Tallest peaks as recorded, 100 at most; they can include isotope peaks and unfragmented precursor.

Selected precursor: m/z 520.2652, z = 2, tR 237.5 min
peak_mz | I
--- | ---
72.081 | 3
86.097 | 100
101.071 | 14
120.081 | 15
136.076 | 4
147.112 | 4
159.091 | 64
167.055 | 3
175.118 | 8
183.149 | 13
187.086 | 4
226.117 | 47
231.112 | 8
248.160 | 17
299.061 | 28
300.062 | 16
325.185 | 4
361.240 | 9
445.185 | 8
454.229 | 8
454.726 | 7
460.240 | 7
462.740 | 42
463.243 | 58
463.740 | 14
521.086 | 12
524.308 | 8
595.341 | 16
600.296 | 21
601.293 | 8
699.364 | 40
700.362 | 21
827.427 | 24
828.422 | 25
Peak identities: 147.112 [y1], 248.160 [y2], 361.240 [y3], 524.308 [y4], 595.341 [y5], 445.185 [b3], 231.112 [a2], 86.097 [immonium L/I], 101.071 [immonium Q], 120.081 [immonium F], 136.076 [immonium Y], 159.091 [immonium W]
Proposed peptide: [Gln->pyro-Glu]-QFWAYLTK (near certain)
Chemical formula: C53H70N10O12
Error: -1.6 ppm
Bonds covered: 5 of 7
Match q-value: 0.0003
Protein match: Probable malate:quinone oxidoreductase 1 (mqo1, Q88PU7)
Protein positions: 92-99
Taxon: Pseudomonas putida
Measured neutral mass: 1038.516 Da

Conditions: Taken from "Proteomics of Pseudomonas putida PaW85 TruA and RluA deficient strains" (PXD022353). organism=Pseudomonas putida KT2440. Digestion was done with trypsin. MS used: LTQ Orbitrap XL.